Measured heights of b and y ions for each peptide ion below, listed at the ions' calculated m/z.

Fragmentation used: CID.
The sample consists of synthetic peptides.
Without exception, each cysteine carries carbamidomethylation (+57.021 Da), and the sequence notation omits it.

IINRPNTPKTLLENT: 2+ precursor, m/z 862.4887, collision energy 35
[341.218 2] = b3
[363.151 2] = y3
[458.261 5] = y8++
[476.235 4] = y4
[497.319 30] = b4
[517.809 2] = b9++
[568.333 8] = b10++
[589.319 3] = y5
[594.372 2] = b5
[624.875 13] = b11++
[681.417 21] = b12++
[690.367 5] = y6
[692.383 5] = y12++
[708.415 20] = b6
[745.938 40] = b13++
[749.405 15] = y13++
[802.960 100] = b14++
[805.947 5] = y14++
[809.463 92] = b7
[818.462 3] = y7
[906.516 2] = b8
[915.515 25] = y8
[1016.562 4] = y9
[1034.611 51] = b9
[1135.658 26] = b10
[1227.658 14] = y11
[1248.742 31] = b11
[1361.826 17] = b12
[1490.869 3] = b13
[1497.802 2] = y13

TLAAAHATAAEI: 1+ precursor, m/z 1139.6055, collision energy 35
[565.309 12] = b6
[636.346 18] = b7
[712.362 8] = y7
[737.394 16] = b8
[783.400 4] = y8
[808.431 36] = b9
[854.437 3] = y9
[879.468 50] = b10
[925.474 6] = y10
[1008.511 100] = b11
[1038.558 2] = y11

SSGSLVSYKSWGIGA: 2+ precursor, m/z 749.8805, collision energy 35
[260.160 2] = y3
[317.182 5] = y4
[319.125 1] = b4
[432.209 10] = b5
[455.237 1] = b9++
[484.745 4] = y9++
[503.261 10] = y5
[531.277 32] = b6
[534.280 2] = y10++
[590.293 10] = y6
[591.793 10] = b11++
[618.309 11] = b7
[620.304 10] = b12++
[634.338 3] = y12++
[662.848 46] = y13++
[676.846 36] = b13++
[705.357 19] = b14++
[706.364 14] = y14++
[718.388 31] = y7
[781.373 11] = b8
[881.452 25] = y8
[909.468 10] = b9
[968.484 100] = y9
[996.500 10] = b10
[1067.552 43] = y10
[1180.636 5] = y11
[1182.579 17] = b11
[1239.600 13] = b12
[1352.684 4] = b13

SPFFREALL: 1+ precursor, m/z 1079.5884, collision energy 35
[332.160 5] = b3
[479.229 9] = b4
[601.367 14] = y5
[635.330 38] = b5
[748.435 19] = y6
[764.373 32] = b6
[835.410 22] = b7
[895.504 55] = y7
[948.494 100] = b8
[992.556 9] = y8

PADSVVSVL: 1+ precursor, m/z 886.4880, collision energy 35
[284.124 53] = b3
[371.156 16] = b4
[470.225 47] = b5
[569.293 100] = b6
[603.371 7] = y6
[656.325 51] = b7
[755.393 56] = b8